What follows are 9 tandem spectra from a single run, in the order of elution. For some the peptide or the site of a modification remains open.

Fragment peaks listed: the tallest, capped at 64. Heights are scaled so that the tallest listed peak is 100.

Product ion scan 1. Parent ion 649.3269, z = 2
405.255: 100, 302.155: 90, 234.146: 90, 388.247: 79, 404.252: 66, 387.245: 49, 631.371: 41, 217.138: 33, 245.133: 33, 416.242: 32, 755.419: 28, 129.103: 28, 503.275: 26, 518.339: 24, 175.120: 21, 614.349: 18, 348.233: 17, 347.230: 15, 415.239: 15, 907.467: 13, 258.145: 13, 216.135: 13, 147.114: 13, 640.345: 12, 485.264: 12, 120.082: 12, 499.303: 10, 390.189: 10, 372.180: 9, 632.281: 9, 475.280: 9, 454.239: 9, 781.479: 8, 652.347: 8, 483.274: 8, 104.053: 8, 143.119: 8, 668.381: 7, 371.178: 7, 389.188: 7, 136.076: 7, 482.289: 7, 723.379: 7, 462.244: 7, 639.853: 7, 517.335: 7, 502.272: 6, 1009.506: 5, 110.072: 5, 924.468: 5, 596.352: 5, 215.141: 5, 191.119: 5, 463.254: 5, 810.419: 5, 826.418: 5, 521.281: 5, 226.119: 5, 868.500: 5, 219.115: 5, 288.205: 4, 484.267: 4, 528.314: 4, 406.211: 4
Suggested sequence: EGENISSVAHVR
Certainty: very likely
Matched intensity: 6%
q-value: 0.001
Protein's organism: Nitratidesulfovibrio vulgaris
Measured neutral mass: 1296.639 Da
Ion assignments: 110.07 (imm(H)); 175.12 (y1); 482.29 (y4); 668.38 (y6); 755.42 (y7); 868.50 (y8)

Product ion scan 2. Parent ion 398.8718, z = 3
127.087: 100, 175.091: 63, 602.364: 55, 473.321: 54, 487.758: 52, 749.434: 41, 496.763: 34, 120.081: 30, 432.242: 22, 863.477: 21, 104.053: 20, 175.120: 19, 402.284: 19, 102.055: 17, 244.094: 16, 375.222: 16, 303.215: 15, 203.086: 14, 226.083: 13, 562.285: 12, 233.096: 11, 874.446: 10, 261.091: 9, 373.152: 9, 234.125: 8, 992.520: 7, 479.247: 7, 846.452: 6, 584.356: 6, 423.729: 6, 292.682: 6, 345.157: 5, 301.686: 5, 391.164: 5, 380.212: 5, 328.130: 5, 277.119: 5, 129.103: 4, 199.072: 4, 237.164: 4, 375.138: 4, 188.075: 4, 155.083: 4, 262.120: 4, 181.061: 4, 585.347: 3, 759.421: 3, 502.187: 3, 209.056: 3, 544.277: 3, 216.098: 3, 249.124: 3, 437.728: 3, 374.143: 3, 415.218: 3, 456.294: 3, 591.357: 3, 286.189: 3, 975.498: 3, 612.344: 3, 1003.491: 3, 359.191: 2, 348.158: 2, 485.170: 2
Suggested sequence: AMENFEAVKR
Certainty: near certain
Matched intensity: 77%
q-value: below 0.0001
Protein's organism: Methanococcus maripaludis
Measured neutral mass: 1193.594 Da
Ion assignments: 102.06 (imm(E)); 104.05 (imm(M)); 120.08 (imm(F)); 175.09 (a2); 175.12 (y1); 203.09 (b2); 216.10 (int. EN-CO); 226.08 (int. EN-H2O); 233.10 (int. ME-CO); 234.13 (int. NF-CO); 237.16 (y4(2+)); 244.09 (int. EN); 249.12 (int. FE-CO); 261.09 (int. ME); 262.12 (int. NF); 277.12 (int. FE); 286.19 (y2-NH3); 292.68 (y5-H2O(2+)); 301.69 (y5(2+)); 303.22 (y2); 348.16 (int. FEA); 373.15 (int. ENF-H2O); 375.22 (y6(2+)); 391.16 (int. ENF); 402.28 (y3); 423.73 (y7-NH3(2+)); 432.24 (y7(2+)); 456.29 (y4-NH3); 473.32 (y4); 487.76 (y8-H2O(2+)); 496.76 (y8(2+)); 562.29 (y9(2+)); 584.36 (y5-H2O); 602.36 (y5); 749.43 (y6); 846.45 (y7-NH3); 863.48 (y7); 975.50 (y8-NH3); 992.52 (y8)

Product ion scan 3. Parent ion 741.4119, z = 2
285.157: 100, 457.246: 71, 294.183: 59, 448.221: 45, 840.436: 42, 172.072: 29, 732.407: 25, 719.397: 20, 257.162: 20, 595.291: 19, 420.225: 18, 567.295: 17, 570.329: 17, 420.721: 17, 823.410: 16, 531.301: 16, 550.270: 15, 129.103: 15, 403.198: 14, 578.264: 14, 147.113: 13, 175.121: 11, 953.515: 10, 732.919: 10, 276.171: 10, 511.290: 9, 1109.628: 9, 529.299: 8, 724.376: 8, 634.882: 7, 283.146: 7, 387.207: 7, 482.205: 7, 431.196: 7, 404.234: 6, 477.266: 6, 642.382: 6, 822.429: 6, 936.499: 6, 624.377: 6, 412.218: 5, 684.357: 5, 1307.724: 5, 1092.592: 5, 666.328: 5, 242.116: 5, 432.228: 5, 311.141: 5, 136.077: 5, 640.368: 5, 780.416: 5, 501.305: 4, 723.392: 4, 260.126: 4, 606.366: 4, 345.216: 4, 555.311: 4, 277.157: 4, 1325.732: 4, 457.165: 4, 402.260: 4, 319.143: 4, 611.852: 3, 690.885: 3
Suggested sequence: TTGIGVLPPDEARR
Certainty: near certain
Matched intensity: 29%
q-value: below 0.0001
Protein's organism: Nitratidesulfovibrio vulgaris
Measured neutral mass: 1480.809 Da
Ion assignments: 175.12 (y1); 242.12 (b3-H2O); 260.13 (b3); 402.26 (y3); 412.22 (b5-H2O); 420.72 (y7(2+)); 477.27 (y8(2+)); 501.31 (a6); 511.29 (b6-H2O); 529.30 (b6); 531.30 (y4); 555.31 (y10(2+)); 611.85 (y11(2+)); 624.38 (b7-H2O); 640.37 (y12(2+)); 642.38 (b7); 666.33 (int. PPDEAR); 690.89 (y13(2+)); 732.41 (precursor-H2O(2+)); 822.43 (y7-H2O); 823.41 (y7-NH3); 840.44 (y7); 936.50 (y8-NH3); 953.52 (y8); 1092.59 (y10-NH3); 1109.63 (y10); 1307.72 (b13)

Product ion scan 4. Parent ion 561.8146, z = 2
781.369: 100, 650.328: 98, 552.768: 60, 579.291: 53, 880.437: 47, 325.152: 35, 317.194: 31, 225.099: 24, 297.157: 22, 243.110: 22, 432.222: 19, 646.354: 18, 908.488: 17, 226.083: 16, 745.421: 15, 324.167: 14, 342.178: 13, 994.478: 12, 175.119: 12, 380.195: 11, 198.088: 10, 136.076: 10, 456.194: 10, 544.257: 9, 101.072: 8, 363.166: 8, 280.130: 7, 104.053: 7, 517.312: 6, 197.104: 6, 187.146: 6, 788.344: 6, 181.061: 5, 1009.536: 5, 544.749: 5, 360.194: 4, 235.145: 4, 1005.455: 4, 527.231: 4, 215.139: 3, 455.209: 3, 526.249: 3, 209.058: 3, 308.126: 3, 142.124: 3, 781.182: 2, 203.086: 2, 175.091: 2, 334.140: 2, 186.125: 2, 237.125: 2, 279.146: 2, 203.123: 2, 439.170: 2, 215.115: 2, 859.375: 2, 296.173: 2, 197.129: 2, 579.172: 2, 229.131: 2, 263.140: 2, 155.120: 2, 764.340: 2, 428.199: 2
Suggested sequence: LTYVETLQR
Certainty: very likely
Matched intensity: 13%
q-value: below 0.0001
Protein's organism: Nitratidesulfovibrio vulgaris
Measured neutral mass: 1121.615 Da
Ion assignments: 101.07 (imm(Q)); 136.08 (imm(Y)); 175.12 (y1); 187.15 (a2); 197.13 (b2-H2O); 215.14 (b2); 360.19 (b3-H2O); 517.31 (y4); 646.35 (y5); 745.42 (y6); 908.49 (y7); 1009.54 (y8)
Apparently also in the isolation window: QNVMAFDAAR [z=2] - 243.11 (b2); 317.19 (y3); 342.18 (b3); 432.22 (y4); 544.26 (b5); 579.29 (y5); 650.33 (y6); 781.37 (y7); 880.44 (y8); 994.48 (y9)

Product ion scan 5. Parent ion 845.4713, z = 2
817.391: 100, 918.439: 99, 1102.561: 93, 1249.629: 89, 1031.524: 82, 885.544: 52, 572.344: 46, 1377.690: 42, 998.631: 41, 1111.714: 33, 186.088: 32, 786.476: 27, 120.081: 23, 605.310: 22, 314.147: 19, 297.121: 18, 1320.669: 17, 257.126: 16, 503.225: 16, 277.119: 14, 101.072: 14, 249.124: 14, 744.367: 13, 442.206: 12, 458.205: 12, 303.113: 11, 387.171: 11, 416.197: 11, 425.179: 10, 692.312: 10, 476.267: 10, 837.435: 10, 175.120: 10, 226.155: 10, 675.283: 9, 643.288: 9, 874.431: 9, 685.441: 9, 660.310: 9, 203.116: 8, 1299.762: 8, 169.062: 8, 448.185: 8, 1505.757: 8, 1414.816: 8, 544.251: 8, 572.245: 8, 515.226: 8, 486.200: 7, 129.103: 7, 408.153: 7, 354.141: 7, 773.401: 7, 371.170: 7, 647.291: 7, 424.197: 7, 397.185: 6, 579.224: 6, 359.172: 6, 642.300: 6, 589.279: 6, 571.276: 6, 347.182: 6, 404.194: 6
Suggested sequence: FENGMLIVTLPKAEK
Certainty: near certain
Matched intensity: 25%
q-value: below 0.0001
Protein's organism: Methanococcus maripaludis
Measured neutral mass: 1688.928 Da
Ion assignments: 120.08 (imm(F)); 129.10 (y1-H2O); 249.12 (a2); 277.12 (b2); 303.11 (int. NGM); 416.20 (int. NGML); 448.19 (b4); 572.34 (y5); 579.22 (b5); 675.28 (b6-NH3); 692.31 (b6); 786.48 (y7); 885.54 (y8); 998.63 (y9); 1111.71 (y10)

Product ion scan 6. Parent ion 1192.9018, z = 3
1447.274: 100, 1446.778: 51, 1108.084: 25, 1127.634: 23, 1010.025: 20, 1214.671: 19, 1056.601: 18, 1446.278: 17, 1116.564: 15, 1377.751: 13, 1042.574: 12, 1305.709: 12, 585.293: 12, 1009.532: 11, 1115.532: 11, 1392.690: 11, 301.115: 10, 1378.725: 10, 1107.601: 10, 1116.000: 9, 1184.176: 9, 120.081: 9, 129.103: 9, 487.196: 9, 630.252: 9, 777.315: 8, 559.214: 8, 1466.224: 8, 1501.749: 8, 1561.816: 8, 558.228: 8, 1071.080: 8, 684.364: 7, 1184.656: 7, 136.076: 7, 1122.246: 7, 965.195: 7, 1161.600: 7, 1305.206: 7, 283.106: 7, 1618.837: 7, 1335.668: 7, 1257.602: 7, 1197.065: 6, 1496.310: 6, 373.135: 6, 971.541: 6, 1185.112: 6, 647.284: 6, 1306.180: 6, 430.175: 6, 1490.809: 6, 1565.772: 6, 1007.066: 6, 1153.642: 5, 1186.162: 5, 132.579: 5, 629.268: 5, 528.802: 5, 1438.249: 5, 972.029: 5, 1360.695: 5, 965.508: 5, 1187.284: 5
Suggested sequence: EGNFGAAFGNVDENM(ox)LEGFALYGTPEEVVEKVK
Certainty: toss-up
Measured neutral mass: 3575.684 Da
Ion assignments: 120.08 (imm(F)); 129.10 (y1-H2O); 136.08 (imm(Y)); 283.11 (b3-H2O); 301.12 (b3); 430.18 (b4-H2O); 487.20 (b5-H2O); 528.80 (y9(2+)); 558.23 (b6-H2O); 559.21 (b6-NH3); 629.27 (b7-H2O); 630.25 (b7-NH3); 647.28 (b7); 777.32 (b8-NH3); 1056.60 (y9); 1214.67 (y11); 1360.70 (y12-NH3); 1377.75 (y12); 1490.81 (y13)

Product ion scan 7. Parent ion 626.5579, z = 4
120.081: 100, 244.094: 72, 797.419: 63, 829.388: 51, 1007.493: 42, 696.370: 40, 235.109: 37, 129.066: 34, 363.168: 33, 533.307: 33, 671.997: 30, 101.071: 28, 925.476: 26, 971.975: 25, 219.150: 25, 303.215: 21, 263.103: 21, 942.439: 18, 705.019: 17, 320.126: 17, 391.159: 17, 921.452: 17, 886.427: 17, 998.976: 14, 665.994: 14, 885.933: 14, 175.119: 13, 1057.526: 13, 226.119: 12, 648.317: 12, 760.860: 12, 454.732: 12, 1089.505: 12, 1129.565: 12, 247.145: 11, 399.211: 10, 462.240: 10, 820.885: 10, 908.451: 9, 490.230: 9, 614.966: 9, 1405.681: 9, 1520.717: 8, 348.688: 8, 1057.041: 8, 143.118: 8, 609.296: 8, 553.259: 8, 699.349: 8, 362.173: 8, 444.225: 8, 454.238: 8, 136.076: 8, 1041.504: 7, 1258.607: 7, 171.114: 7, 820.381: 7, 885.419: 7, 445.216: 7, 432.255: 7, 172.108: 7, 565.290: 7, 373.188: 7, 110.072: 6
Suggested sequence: AGDFVATAIHDFEGFQTYTEKR
Certainty: near certain
Matched intensity: 86%
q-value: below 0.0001
Protein's organism: Nitratidesulfovibrio vulgaris
Measured neutral mass: 2502.202 Da
Ion assignments: 101.07 (a2); 110.07 (imm(H)); 120.08 (imm(F)); 129.07 (b2); 136.08 (imm(Y)); 143.12 (int. VA-CO); 171.11 (int. VA); 175.12 (y1); 219.15 (int. FV-CO); 235.11 (int. DF-CO); 244.09 (b3); 247.15 (int. FV); 263.10 (int. DF); 303.22 (y2); 320.13 (int. GDF); 348.69 (y5(2+)); 362.17 (int. DFV); 363.17 (a4); 391.16 (b4); 399.21 (y6(2+)); 432.26 (y3); 454.24 (y7-H2O(2+)); 454.73 (y7-NH3(2+)); 490.23 (b5); 533.31 (y4); 553.26 (y13(3+)); 565.29 (y9(2+)); 648.32 (y16(3+)); 672.00 (y17(3+)); 696.37 (y5); 705.02 (y18(3+)); 760.86 (y12(2+)); 797.42 (y6); 820.38 (y13-H2O(2+)); 820.89 (y13-NH3(2+)); 829.39 (y13(2+)); 885.93 (y14(2+)); 908.45 (y7-NH3); 921.45 (y15(2+)); 925.48 (y7); 971.98 (y16(2+)); 998.98 (y17-NH3(2+)); 1007.49 (y17(2+)); 1057.04 (y18(2+)); 1129.57 (y9); 1258.61 (y10); 1405.68 (y11); 1520.72 (y12)

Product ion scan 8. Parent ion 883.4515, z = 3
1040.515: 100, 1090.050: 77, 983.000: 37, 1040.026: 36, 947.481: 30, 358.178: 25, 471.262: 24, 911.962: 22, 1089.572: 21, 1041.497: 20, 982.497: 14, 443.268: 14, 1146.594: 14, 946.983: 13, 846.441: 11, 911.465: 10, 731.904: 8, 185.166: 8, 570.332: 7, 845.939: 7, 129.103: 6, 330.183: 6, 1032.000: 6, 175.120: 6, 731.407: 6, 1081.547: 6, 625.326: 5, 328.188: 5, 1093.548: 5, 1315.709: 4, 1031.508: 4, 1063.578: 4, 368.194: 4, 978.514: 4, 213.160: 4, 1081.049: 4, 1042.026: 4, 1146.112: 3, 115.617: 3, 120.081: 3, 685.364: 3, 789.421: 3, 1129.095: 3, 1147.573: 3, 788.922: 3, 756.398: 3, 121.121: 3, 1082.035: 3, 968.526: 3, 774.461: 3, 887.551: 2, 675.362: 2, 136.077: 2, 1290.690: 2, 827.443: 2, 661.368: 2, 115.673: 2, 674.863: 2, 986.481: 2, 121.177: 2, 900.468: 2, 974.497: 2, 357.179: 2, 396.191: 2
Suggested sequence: (pyro)-QFVIVDAAMNDLVRPSLYASYHR
Certainty: near certain
Matched intensity: 39%
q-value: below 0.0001
Protein's organism: Nitratidesulfovibrio vulgaris
Measured neutral mass: 2647.333 Da
Ion assignments: 120.08 (imm(F)); 136.08 (imm(Y)); 175.12 (y1); 328.19 (int. IVD); 330.18 (a3); 357.18 (int. VDAA); 358.18 (b3); 443.27 (a4); 471.26 (b4); 570.33 (b5); 625.33 (y10(2+)); 674.86 (y11(2+)); 675.36 (y11(2+) iso1); 685.36 (b6); 731.41 (y12(2+)); 731.90 (y12(2+) iso1); 756.40 (b7); 788.92 (y13(2+)); 789.42 (y13(2+) iso1); 827.44 (b8); 845.94 (y14(2+)); 846.44 (y22(3+)); 911.47 (y15(2+)); 911.96 (y15(2+) iso1); 946.98 (y16(2+)); 982.50 (y17(2+)); 1031.51 (y18-NH3(2+)); 1040.03 (y18(2+)); 1093.55 (y9)

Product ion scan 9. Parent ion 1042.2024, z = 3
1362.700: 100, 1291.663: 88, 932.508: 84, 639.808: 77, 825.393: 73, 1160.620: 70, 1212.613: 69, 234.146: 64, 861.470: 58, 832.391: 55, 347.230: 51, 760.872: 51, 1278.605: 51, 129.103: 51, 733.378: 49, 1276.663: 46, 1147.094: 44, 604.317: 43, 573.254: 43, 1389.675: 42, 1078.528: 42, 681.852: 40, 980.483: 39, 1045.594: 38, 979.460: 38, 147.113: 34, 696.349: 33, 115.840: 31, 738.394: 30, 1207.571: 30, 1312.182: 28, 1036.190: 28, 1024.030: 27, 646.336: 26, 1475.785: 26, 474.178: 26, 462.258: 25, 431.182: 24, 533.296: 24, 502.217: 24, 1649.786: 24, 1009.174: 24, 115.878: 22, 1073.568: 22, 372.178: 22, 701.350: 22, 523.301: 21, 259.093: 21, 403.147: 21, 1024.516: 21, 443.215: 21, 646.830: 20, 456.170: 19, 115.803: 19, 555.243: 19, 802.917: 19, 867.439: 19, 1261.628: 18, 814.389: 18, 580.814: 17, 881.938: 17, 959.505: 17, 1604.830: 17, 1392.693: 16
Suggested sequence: VSEDAAKMFVEALEEIAMDIAKEAADLSK
Certainty: very likely
Matched intensity: 86%
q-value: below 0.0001
Protein's organism: Methanococcus maripaludis
Measured neutral mass: 3123.585 Da
Ion assignments: 129.10 (y1-H2O); 147.11 (y1); 234.15 (y2); 259.09 (int. EE); 347.23 (y3); 372.18 (int. LEE); 403.15 (int. SEDA); 431.18 (b4); 443.22 (int. EALE); 462.26 (y4); 502.22 (b5); 523.30 (y10(2+)); 533.30 (y5); 555.24 (b6-H2O); 573.25 (b6); 580.81 (y11(2+)); 639.81 (b12(2+)); 646.34 (y12(2+)); 681.85 (y13(2+)); 696.35 (b13(2+)); 701.35 (b7); 733.38 (y7); 738.39 (y14(2+)); 760.87 (b14(2+)); 802.92 (y15(2+)); 825.39 (b15(2+)); 832.39 (b8); 861.47 (y8); 867.44 (y16(2+)); 881.94 (b16(2+)); 932.51 (y9); 959.51 (y18(2+)); 979.46 (b9); 1009.17 (y28(3+)); 1024.03 (y19(2+)); 1036.19 (precursor-H2O(3+)); 1045.59 (y10); 1078.53 (b10); 1147.09 (y21(2+)); 1160.62 (y11); 1207.57 (b11); 1212.61 (y22(2+)); 1276.66 (y23(2+)); 1278.61 (b12); 1291.66 (y12); 1312.18 (y24(2+)); 1362.70 (y13); 1389.68 (b26(2+)); 1475.79 (y14); 1604.83 (y15); 1649.79 (b15)

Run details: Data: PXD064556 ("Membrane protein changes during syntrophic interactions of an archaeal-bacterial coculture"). The study covers Nitratidesulfovibrio vulgaris str. Hildenborough and Methanococcus maripaludis S2. Sample details: material: whole cells; medium: CCMA medium, anaerobic, 37 °C; time: stationary phase. Proteolysis was carried out with trypsin. Spectra were acquired by HCD fragmentation; the instrument was Orbitrap Exploris 480.